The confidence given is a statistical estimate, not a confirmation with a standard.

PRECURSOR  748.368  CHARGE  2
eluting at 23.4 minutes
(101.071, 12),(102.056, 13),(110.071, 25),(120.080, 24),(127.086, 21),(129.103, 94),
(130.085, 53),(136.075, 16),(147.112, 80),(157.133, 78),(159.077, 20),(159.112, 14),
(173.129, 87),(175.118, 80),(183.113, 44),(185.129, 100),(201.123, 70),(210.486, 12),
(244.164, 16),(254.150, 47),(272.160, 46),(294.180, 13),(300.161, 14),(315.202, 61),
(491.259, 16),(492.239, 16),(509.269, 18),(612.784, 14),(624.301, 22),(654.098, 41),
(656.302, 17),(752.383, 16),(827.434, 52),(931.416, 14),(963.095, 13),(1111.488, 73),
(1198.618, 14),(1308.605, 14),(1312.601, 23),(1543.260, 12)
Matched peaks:
immonium Q	101.071
immonium E	102.056
immonium F	120.080
y1-H2O	129.103
y1-NH3	130.085
y1	147.112
a2	157.133
internal-AS	159.077
internal-SL-CO	173.129
internal-SL-H2O	183.113
b2	185.129
internal-SL	201.123
a3	244.164
b3-H2O	254.150
b3	272.160
y2	294.180
y4-H2O	491.259
y4-NH3	492.239
y4	509.269
y10++	612.784
y5	624.301
y11++	656.302
y6	752.383
y9	1111.488
Leading candidate: IASLDDEKDQSFK
Probability: 0.99
Could also be: none found
Elemental formula: C64H102N16O25; Calculated monoisotopic mass: 1494.7202 Da; Intensity explained: 70%; Precursor neutral mass: 1494.721 Da; Order not shown by the fragments: I1-A2, D5-E7, Q10-S11

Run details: Origin (species): Phaeodactylum tricornutum. The sample: strain: Pt1 CCMP2561; material: cells; time: 7 days. The digest was prepared with trypsin. How were the spectra acquired? On Q Exactive HF, using HCD.